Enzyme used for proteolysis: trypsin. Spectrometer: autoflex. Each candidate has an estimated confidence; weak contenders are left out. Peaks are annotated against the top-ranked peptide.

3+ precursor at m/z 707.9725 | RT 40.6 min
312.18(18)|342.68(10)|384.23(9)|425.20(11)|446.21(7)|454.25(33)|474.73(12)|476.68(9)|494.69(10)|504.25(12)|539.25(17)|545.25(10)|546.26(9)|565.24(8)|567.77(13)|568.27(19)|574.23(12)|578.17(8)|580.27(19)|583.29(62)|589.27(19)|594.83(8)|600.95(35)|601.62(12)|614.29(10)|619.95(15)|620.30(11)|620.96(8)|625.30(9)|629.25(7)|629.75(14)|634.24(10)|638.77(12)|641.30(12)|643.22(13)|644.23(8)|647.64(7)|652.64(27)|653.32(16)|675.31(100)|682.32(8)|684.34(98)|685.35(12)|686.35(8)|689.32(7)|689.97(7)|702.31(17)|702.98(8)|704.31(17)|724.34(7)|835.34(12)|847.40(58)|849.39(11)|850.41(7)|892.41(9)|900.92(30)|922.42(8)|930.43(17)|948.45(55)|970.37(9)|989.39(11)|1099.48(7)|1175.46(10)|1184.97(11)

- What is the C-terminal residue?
  Arginine, R.

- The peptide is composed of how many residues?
  18 residues long.

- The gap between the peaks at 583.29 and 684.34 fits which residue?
  A difference of 101.05 is observed; it matches threonine (T), residue mass 101.05.

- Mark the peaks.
  y2 = 312.18; y4 = 454.25; y5 = 583.29; y6 = 684.34; y6++ = 342.68; y7 = 847.40; y8 = 948.45; y8++ = 474.73; y9++ = 567.77; y10++ = 641.30; y15++ = 900.92; y15+++ = 600.95; b6 = 643.22; b9++ = 494.69; y8-H2O = 930.43; y15-NH3++ = 892.41; b6-H3PO4 = 545.25; b9-H2O = 970.37; b11-H3PO4++ = 589.27; b11-H2O++ = 629.25; p-H3PO4+++ = 675.31; p-NH3+++ = 702.31

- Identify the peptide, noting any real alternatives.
  S(ph)PGPSHPTFWTYTEAAHR
P(correct): 0.95
Could also be: nothing close